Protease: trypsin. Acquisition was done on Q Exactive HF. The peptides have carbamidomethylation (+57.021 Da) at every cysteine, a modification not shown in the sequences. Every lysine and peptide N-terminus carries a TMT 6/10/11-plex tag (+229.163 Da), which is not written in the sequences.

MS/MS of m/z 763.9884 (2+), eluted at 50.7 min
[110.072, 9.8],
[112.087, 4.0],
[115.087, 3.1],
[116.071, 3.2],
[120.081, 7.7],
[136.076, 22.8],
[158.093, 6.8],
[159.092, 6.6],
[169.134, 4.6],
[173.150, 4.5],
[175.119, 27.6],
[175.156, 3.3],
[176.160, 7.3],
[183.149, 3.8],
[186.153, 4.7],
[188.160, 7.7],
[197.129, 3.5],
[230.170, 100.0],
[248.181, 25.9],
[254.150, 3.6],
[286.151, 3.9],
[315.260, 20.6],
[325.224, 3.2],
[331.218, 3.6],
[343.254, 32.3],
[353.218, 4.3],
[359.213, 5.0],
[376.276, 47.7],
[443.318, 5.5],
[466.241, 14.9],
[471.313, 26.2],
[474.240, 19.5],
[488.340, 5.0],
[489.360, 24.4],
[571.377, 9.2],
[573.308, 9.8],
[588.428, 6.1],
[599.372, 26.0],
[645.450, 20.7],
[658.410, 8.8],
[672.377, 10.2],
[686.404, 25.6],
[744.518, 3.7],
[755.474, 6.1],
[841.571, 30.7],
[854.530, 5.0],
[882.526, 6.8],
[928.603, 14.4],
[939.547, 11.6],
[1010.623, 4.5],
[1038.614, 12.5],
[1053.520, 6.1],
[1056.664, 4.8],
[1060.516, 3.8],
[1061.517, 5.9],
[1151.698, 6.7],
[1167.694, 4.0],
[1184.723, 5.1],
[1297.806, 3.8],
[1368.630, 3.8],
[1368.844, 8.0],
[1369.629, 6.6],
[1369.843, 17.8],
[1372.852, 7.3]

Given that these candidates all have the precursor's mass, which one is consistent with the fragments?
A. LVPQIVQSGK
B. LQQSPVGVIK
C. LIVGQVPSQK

B, i.e. LQQSPVGVIK. The b and y ion matches total 4 for A, 17 for B and 4 for C.

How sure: 0.99
Fragment matches:
  169.134 internal PV-CO
  197.129 internal PV
  230.170 cleaved tag
  254.150 internal PVG
  315.260 a1
  343.254 b1
  353.218 internal PVGV
  376.276 y1
  443.318 a2
  471.313 b2
  489.360 y2
  571.377 a3
  588.428 y3
  599.372 b3
  645.450 y4
  658.410 a4
  686.404 b4
  744.518 y5
  755.474 p-NH3++
  841.571 y6
  854.530 a6
  882.526 b6
  928.603 y7
  939.547 b7
  1010.623 a8
  1038.614 b8
  1056.664 y8
  1151.698 b9
  1167.694 y9-NH3
  1184.723 y9